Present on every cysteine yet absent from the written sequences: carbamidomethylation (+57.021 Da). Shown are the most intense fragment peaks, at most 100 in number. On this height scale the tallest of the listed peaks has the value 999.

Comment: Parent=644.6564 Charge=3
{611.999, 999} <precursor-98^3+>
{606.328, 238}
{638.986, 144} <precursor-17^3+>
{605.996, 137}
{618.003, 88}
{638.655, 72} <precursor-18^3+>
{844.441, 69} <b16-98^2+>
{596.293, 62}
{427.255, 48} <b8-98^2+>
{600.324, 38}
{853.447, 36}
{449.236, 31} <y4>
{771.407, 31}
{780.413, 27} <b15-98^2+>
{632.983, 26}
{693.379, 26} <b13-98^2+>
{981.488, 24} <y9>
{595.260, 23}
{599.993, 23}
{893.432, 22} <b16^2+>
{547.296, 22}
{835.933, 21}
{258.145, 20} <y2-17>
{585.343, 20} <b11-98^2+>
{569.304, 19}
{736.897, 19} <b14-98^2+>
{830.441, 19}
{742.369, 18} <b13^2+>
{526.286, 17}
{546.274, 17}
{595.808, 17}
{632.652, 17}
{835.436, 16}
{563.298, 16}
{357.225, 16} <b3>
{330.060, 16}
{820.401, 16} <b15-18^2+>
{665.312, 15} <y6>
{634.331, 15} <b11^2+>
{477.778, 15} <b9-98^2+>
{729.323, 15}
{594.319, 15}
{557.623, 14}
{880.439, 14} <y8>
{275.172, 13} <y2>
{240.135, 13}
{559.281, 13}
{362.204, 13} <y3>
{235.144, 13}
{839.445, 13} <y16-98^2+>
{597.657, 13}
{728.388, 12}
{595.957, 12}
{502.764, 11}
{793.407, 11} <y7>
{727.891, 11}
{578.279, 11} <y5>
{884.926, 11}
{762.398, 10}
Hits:
1. RLSSLRAS[+79.9663]TSKSESSQK [0.55]
2. RLSS[+79.9663]LRASTSKSESSQK [0.35]
3. RLS[+79.9663]SLRASTSKSESSQK [0.05]
These differ only in where the modification sits.
Observed mass: 1930.947 Da

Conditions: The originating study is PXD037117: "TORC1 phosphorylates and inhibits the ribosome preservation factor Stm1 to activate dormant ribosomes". Organisms in this study: Saccharomyces cerevisiae and Homo sapiens. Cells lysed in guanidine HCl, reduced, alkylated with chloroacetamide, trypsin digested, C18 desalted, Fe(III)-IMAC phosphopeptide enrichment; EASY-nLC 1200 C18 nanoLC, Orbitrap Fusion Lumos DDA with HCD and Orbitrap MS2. Sample conditions: extract: phosphopeptides (Fe(III)-IMAC enrichment). Data acquired on Orbitrap Fusion Lumos.